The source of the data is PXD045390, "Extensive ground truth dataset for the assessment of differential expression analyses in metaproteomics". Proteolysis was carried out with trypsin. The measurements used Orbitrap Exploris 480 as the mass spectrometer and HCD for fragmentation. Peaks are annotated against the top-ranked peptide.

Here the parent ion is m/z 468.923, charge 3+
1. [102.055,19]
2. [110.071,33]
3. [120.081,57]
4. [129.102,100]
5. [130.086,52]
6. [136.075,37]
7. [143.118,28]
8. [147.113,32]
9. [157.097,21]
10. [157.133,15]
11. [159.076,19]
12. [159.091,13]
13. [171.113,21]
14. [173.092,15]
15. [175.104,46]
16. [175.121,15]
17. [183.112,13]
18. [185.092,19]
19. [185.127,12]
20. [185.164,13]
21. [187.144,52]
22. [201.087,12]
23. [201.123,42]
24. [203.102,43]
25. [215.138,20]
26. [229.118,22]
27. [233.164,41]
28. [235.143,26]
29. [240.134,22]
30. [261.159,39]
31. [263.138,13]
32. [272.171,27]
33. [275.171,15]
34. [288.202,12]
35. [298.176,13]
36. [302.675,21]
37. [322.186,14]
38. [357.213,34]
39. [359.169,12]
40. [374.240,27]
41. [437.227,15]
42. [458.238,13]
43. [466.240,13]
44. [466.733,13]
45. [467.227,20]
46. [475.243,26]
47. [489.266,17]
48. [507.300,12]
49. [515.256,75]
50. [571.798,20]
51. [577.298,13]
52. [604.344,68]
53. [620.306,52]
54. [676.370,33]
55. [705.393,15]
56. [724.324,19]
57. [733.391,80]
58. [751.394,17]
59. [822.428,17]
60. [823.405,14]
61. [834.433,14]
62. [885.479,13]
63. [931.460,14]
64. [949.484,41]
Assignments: 102.055 is imm E, 120.081 is imm F, 129.102 is y1-H2O+, 130.086 is y1-NH3+, 147.113 is y1+, 201.123 is a2+, 229.118 is b2+, 302.675 is y6++, 357.213 is b3+, 359.169 is int. PGGF, 458.238 is int. PGGFV, 466.240 is y9-H2O++, 466.733 is y9-NH3++, 475.243 is y9++, 604.344 is y6+, 705.393 is y7+, 885.479 is y9-CH4SO+, 949.484 is y9+
What it could be:
  VEKVPM(ox)TPGGFVK, very strong, 99%
Chemical formula: C64H105N15O18S | Intensity explained: 34% | Backbone bonds with an ion: 6 of 12 | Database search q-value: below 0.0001
Probable co-eluting peptide: TTLMDVGAK (2+, m/z 468.25): 203.102 is b2+, 275.171 is y3+, 374.240 is y4+, 489.266 is y5+, 620.306 is y6+, 733.391 is y7+, 834.433 is y8+